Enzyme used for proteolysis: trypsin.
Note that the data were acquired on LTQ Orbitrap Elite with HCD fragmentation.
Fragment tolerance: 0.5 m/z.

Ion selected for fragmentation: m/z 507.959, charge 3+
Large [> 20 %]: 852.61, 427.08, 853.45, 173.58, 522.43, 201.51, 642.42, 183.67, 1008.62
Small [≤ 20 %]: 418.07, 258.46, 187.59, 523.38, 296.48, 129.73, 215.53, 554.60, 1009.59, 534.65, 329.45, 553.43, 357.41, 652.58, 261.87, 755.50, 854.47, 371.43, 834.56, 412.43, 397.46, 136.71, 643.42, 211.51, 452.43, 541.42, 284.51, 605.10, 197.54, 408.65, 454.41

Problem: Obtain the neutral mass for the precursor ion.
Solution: 1520.855 Da, found by subtracting 1.00728 from the m/z and multiplying the difference by 3.

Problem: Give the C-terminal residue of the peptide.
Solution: The residue is lysine (K).

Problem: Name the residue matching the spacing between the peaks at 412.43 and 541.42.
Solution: The gap equals 128.99 and corresponds to glutamate (E), which has a residue mass of 129.04.

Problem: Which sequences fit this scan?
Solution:
1) VTLTVGVPLTEGAHK [0.99]

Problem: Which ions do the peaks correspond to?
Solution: 412.43 = y4; 427.08 = y8^2; 541.42 = y5; 553.43 = b6-H2O; 554.60 = y11^2; 605.10 = y12^2; 642.42 = y6; 643.42 = y6 13C; 652.58 = y13-H2O^2 or b7-H2O; 755.50 = y7; 834.56 = y8-H2O; 852.61 = y8; 853.45 = y8 13C; 1008.62 = y10; 1009.59 = y10 13C

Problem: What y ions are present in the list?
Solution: y4, y5, y6, y7, y8, y10, y11 and y12.

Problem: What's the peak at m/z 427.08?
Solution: m/z 427.08 corresponds to y8^2, i.e. the last 8 residues (PLTEGAHK), charge 2+.

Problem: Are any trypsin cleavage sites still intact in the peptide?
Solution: None.

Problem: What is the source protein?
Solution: SLH domain-containing protein (Ccel_3398, B8I1Q1, Ruminiclostridium cellulolyticum), residues 379 to 393.